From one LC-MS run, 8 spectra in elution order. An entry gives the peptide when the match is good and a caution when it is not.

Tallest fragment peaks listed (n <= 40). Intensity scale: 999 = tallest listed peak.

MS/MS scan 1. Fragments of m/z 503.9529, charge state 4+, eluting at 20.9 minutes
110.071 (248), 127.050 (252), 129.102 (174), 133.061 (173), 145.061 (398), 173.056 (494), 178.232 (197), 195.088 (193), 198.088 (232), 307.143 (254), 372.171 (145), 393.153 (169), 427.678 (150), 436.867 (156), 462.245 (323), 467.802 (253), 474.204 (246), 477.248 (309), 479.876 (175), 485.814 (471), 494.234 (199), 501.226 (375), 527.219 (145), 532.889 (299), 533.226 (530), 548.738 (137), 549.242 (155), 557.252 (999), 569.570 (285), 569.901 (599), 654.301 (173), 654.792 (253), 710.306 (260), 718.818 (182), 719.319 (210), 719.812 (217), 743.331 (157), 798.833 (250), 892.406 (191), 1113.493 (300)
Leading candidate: DGDQC[Carbamidomethyl]EGHPC[Carbamidomethyl]LNQGHC[Carbamidomethyl]K picked at isotope +1
Est. probability: 99%
Backbone bonds with an ion: 8 of 16
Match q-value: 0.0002
Fragment matches:
110.071 248 imm H
127.050 252 ?
129.102 174 y1-18
133.061 173 ?
145.061 398 a2
173.056 494 b2
178.232 197 ?
195.088 193 int. GH
198.088 232 ?
307.143 254 y2
372.171 145 y6^2
393.153 169 ?
427.678 150 ?
436.867 156 ?
462.245 323 ?
467.802 253 ?
474.204 246 ?
477.248 309 ?
479.876 175 ?
485.814 471 ?
494.234 199 ?
501.226 375 y4
527.219 145 ?
532.889 299 y13^3
533.226 530 y13^3+i
548.738 137 y9-17^2
549.242 155 y9-17^2+i
557.252 999 y9^2
569.570 285 ?
569.901 599 ?
654.301 173 y11^2
654.792 253 ?
710.306 260 y12-17^2
718.818 182 y12^2
719.319 210 y12^2+i
719.812 217 ?
743.331 157 y6
798.833 250 y13^2
892.406 191 ?
1113.493 300 y9

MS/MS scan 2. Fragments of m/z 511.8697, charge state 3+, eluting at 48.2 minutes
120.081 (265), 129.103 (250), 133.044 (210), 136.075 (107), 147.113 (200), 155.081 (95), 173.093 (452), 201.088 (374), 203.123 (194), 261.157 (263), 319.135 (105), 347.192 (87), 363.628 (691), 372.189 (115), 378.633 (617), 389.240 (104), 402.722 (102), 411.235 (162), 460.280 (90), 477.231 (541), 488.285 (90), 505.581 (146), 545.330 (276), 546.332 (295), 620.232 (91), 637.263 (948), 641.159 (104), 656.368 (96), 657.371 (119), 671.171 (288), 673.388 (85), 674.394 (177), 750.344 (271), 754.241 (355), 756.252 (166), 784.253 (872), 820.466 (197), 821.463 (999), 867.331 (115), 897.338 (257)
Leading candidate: MVGSQDILC[Carbamidomethyl]SENK with an iron(III) ion in place of three protons (+52.911 Da); the site is not settled
Est. probability: 90%
Fragment matches:
120.081 265 ?
129.103 250 y1-18
133.044 210 imm C(cam)
136.075 107 ?
147.113 200 y1
155.081 95 ?
173.093 452 ?
201.088 374 ?
203.123 194 a2
261.157 263 y2
319.135 105 y5^2
347.192 87 ?
363.628 691 ?
372.189 115 y3-18
378.633 617 ?
389.240 104 ?
402.722 102 ?
411.235 162 ?
460.280 90 ?
477.231 541 y4
488.285 90 ?
505.581 146 ?
545.330 276 ?
546.332 295 ?
620.232 91 y5-17
637.263 948 y5
641.159 104 ?
656.368 96 ?
657.371 119 ?
671.171 288 b6
673.388 85 ?
674.394 177 ?
750.344 271 y6
754.241 355 ?
756.252 166 ?
784.253 872 b7
820.466 197 ?
821.463 999 ?
867.331 115 ?
897.338 257 b8

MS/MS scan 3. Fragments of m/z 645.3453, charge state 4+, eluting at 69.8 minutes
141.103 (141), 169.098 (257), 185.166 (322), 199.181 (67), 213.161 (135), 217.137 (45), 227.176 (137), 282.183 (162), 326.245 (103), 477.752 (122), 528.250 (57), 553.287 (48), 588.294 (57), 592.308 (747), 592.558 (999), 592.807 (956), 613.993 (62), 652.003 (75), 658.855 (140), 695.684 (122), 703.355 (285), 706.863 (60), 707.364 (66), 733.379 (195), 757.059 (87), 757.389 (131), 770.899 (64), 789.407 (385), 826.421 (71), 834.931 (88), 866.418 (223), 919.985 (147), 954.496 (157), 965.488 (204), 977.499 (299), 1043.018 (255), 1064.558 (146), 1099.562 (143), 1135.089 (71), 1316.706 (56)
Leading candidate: VLPALMDGIQSHPHKPFYTIGEK
Est. probability: 90%
Backbone bonds with an ion: 10 of 22
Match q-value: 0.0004
Fragment matches:
141.103 141 ?
169.098 257 ?
185.166 322 a2
199.181 67 ?
213.161 135 b2
217.137 45 ?
227.176 137 ?
282.183 162 int. LPA
326.245 103 ?
477.752 122 y8^2
528.250 57 int. PALMD
553.287 48 ?
588.294 57 ?
592.308 747 y21^4
592.558 999 y21^4+i
592.807 956 y21^4+2i
613.993 62 ?
652.003 75 y17^3
658.855 140 y11^2
695.684 122 y18^3
703.355 285 ?
706.863 60 ?
707.364 66 ?
733.379 195 y19^3
757.059 87 y20^3
757.389 131 y20^3+i
770.899 64 y13^2
789.407 385 y21^3
826.421 71 y14-17^2
834.931 88 y14^2
866.418 223 ?
919.985 147 y16^2
954.496 157 y8
965.488 204 ?
977.499 299 y17^2
1043.018 255 y18^2
1064.558 146 ?
1099.562 143 y19^2
1135.089 71 y20^2
1316.706 56 y11

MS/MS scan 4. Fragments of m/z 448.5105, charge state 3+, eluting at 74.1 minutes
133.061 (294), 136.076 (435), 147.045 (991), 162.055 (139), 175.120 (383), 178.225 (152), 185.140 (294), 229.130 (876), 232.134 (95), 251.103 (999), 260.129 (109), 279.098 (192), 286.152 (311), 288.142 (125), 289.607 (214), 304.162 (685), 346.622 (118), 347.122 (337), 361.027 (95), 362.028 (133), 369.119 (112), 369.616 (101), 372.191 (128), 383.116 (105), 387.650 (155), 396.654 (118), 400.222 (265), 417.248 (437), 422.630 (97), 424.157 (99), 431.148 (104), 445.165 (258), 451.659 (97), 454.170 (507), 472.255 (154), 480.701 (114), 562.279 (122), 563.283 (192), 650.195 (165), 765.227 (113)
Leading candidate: DYIFGDYIER plus an iron(III) ion in place of three protons (+52.911 Da), site not determined
Est. probability: 40%
Close rivals: something unlisted - 60%
Fragment matches:
133.061 294 ?
136.076 435 imm Y
147.045 991 ?
162.055 139 ?
175.120 383 y1
178.225 152 ?
185.140 294 ?
229.130 876 ?
232.134 95 ?
251.103 999 a2
260.129 109 ?
279.098 192 b2
286.152 311 y2-18
288.142 125 ?
289.607 214 ?
304.162 685 y2
346.622 118 ?
347.122 337 ?
361.027 95 ?
362.028 133 ?
369.119 112 ?
369.616 101 ?
372.191 128 ?
383.116 105 ?
387.650 155 ?
396.654 118 ?
400.222 265 y3-17
417.248 437 y3
422.630 97 ?
424.157 99 ?
431.148 104 ?
445.165 258 ?
451.659 97 ?
454.170 507 ?
472.255 154 ?
480.701 114 ?
562.279 122 ?
563.283 192 y4-17
650.195 165 ?
765.227 113 ?

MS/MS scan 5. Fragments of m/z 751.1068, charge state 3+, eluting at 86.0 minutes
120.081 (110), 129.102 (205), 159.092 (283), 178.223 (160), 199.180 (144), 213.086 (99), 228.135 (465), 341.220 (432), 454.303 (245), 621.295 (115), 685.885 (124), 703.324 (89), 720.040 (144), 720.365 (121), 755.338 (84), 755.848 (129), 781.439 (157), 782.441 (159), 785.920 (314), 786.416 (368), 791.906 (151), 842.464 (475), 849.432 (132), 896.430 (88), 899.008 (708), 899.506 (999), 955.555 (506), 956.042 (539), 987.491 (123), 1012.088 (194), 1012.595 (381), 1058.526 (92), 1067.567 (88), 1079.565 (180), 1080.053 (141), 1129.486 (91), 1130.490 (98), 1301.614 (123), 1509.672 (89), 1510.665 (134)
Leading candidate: LNIIIIAEGAIDRNGKPISSR picked at isotope +1
Est. probability: 90%
Backbone bonds with an ion: 7 of 20
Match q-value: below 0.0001
Fragment matches:
120.081 110 ?
129.102 205 ?
159.092 283 ?
178.223 160 ?
199.180 144 ?
213.086 99 ?
228.135 465 b2
341.220 432 b3
454.303 245 b4
621.295 115 ?
685.885 124 y13^2
703.324 89 ?
720.040 144 ?
720.365 121 ?
755.338 84 ?
755.848 129 ?
781.439 157 ?
782.441 159 b15^2
785.920 314 y15^2
786.416 368 y15^2+i
791.906 151 ?
842.464 475 y16^2
849.432 132 ?
896.430 88 ?
899.008 708 y17^2
899.506 999 y17^2+i
955.555 506 y18^2
956.042 539 ?
987.491 123 ?
1012.088 194 y19^2
1012.595 381 y19^2+i
1058.526 92 ?
1067.567 88 ?
1079.565 180 ?
1080.053 141 ?
1129.486 91 ?
1130.490 98 ?
1301.614 123 ?
1509.672 89 ?
1510.665 134 ?

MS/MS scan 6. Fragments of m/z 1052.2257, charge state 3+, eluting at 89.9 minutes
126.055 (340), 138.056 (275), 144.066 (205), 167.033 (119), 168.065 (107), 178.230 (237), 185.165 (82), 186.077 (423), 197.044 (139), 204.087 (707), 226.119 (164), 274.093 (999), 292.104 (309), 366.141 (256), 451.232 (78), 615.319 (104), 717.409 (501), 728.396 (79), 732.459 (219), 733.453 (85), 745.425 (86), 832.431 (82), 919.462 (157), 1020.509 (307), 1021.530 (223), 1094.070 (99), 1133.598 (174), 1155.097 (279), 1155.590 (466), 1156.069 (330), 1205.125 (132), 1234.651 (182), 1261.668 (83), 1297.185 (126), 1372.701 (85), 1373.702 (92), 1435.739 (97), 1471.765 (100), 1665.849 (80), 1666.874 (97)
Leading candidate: VIANYALVPFHDPDIGPVTLTSDPAVFQR picked at isotope +2
Est. probability: 90%
Backbone bonds with an ion: 9 of 28
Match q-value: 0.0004
Fragment matches:
126.055 340 ?
138.056 275 ?
144.066 205 ?
167.033 119 ?
168.065 107 ?
178.230 237 ?
185.165 82 a2
186.077 423 ?
197.044 139 ?
204.087 707 ?
226.119 164 ?
274.093 999 ?
292.104 309 ?
366.141 256 ?
451.232 78 y8-18^2
615.319 104 b6-17
717.409 501 y6
728.396 79 b7-17
732.459 219 ?
733.453 85 ?
745.425 86 b7
832.431 82 y7
919.462 157 y8
1020.509 307 y9
1021.530 223 ?
1094.070 99 ?
1133.598 174 y10
1155.097 279 y21^2
1155.590 466 y21^2+i
1156.069 330 ?
1205.125 132 ?
1234.651 182 y11
1261.668 83 ?
1297.185 126 ?
1372.701 85 ?
1373.702 92 ?
1435.739 97 ?
1471.765 100 ?
1665.849 80 b15
1666.874 97 ?

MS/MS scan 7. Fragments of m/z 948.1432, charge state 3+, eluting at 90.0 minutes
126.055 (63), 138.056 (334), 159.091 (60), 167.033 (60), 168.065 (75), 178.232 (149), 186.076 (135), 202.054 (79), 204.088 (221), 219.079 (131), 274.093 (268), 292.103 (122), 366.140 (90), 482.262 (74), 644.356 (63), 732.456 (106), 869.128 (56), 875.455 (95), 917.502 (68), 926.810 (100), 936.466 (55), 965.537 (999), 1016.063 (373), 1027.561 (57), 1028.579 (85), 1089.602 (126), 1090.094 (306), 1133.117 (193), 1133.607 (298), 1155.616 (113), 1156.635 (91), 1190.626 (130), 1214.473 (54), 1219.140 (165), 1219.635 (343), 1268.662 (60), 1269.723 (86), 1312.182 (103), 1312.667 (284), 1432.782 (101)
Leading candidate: AM[Oxidation]WGDSFTPPVSTSFTTGGLRIPFPR picked at isotope +1
Est. probability: 90%
Backbone bonds with an ion: 7 of 25
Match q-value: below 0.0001
Fragment matches:
126.055 63 ?
138.056 334 ?
159.091 60 imm W
167.033 60 ?
168.065 75 ?
178.232 149 ?
186.076 135 ?
202.054 79 ?
204.088 221 ?
219.079 131 b2
274.093 268 ?
292.103 122 ?
366.140 90 ?
482.262 74 int. PPVST
644.356 63 ?
732.456 106 ?
869.128 56 ?
875.455 95 ?
917.502 68 ?
926.810 100 ?
936.466 55 ?
965.537 999 y18^2
1016.063 373 y19^2
1027.561 57 ?
1028.579 85 ?
1089.602 126 y20^2
1090.094 306 y20^2+i
1133.117 193 y21^2
1133.607 298 ?
1155.616 113 ?
1156.635 91 ?
1190.626 130 y22^2
1214.473 54 ?
1219.140 165 y23^2
1219.635 343 y23^2+i
1268.662 60 ?
1269.723 86 ?
1312.182 103 y24^2
1312.667 284 ?
1432.782 101 ?

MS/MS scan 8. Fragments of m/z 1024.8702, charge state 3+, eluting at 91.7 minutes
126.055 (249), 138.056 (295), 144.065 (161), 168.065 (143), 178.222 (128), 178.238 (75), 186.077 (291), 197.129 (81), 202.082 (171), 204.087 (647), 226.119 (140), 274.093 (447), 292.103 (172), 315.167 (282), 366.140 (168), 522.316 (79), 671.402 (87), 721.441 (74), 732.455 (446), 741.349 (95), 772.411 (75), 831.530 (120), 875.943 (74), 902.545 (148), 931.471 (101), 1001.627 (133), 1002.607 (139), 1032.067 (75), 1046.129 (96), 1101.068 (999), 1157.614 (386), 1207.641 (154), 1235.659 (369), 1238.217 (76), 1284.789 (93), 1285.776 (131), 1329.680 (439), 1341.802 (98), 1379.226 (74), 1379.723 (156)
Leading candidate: SNLVGMGVIPLEYLPGENADTLGLTGRER picked at isotope +1
Est. probability: 90%
Backbone bonds with an ion: 7 of 28
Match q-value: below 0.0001
Fragment matches:
126.055 249 ?
138.056 295 ?
144.065 161 ?
168.065 143 ?
178.222 128 ?
178.238 75 ?
186.077 291 ?
197.129 81 ?
202.082 171 b2
204.087 647 ?
226.119 140 ?
274.093 447 ?
292.103 172 ?
315.167 282 b3
366.140 168 ?
522.316 79 ?
671.402 87 ?
721.441 74 ?
732.455 446 ?
741.349 95 b8-17
772.411 75 ?
831.530 120 ?
875.943 74 ?
902.545 148 ?
931.471 101 y17^2
1001.627 133 ?
1002.607 139 ?
1032.067 75 ?
1046.129 96 ?
1101.068 999 y20^2
1157.614 386 y21^2
1207.641 154 ?
1235.659 369 y23^2
1238.217 76 ?
1284.789 93 ?
1285.776 131 ?
1329.680 439 y25^2
1341.802 98 ?
1379.226 74 y26^2
1379.723 156 y26^2+i

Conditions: Digestion was done with trypsin. Fragment spectra were generated by HCD and measured on Orbitrap Fusion Lumos.